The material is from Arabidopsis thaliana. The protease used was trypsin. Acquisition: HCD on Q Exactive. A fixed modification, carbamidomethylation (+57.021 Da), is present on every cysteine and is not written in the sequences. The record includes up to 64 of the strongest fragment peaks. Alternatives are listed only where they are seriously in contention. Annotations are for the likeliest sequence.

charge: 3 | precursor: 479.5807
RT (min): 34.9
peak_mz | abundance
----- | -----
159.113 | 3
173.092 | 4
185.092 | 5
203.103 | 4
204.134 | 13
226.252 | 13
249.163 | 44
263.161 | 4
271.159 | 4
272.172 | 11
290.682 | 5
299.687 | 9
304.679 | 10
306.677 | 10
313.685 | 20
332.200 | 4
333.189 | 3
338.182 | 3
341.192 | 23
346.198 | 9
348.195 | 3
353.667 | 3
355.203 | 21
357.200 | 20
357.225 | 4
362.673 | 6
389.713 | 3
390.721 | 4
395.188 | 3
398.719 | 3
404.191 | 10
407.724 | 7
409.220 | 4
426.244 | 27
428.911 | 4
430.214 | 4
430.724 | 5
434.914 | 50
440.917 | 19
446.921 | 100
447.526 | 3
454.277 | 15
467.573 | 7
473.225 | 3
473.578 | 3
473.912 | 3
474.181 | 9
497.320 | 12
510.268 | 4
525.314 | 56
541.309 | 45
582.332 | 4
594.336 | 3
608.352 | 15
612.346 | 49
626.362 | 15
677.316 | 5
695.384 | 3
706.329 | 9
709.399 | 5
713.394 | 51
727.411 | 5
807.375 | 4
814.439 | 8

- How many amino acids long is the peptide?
  Peptide length = 13 residues.

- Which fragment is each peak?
  204.134 -> y2 +GK; 341.192 -> y3 +H; 454.277 -> y4 +L; 541.309 -> y5 +S; 271.159 -> y5(2+); 612.346 -> y6 +A; 306.677 -> y6(2+); 713.394 -> y7 +T; 357.200 -> y7(2+); 814.439 -> y8 +T; 407.724 -> y8(2+); 357.225 -> b3 +RSL; 362.673 -> b6(2+) +S[Phospho]VT; 594.336 -> y6-H2O; 695.384 -> y7-H2O; 348.195 -> y7-H2O(2+); 398.719 -> y8-H2O(2+); 426.244 -> b4-H3PO4; 525.314 -> b5-H3PO4; 263.161 -> b5-H3PO4(2+); 626.362 -> b6-H3PO4; 706.329 -> b6-H2O; 313.685 -> b6-H3PO4(2+); 353.667 -> b6-H2O(2+); 727.411 -> b7-H3PO4; 807.375 -> b7-H2O; 404.191 -> b7-H2O(2+); 446.921 -> p-H3PO4(3+); 473.578 -> p-H2O(3+); 173.092 -> internal-TA; 185.092 -> internal-TT-H2O; 203.103 -> internal-TT; 338.182 -> internal-SLH; 409.220 -> internal-ASLH; 473.912 -> p-H2O(3+) M+1

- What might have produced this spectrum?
  RSLS[Phospho]VTTASLHGK [firm]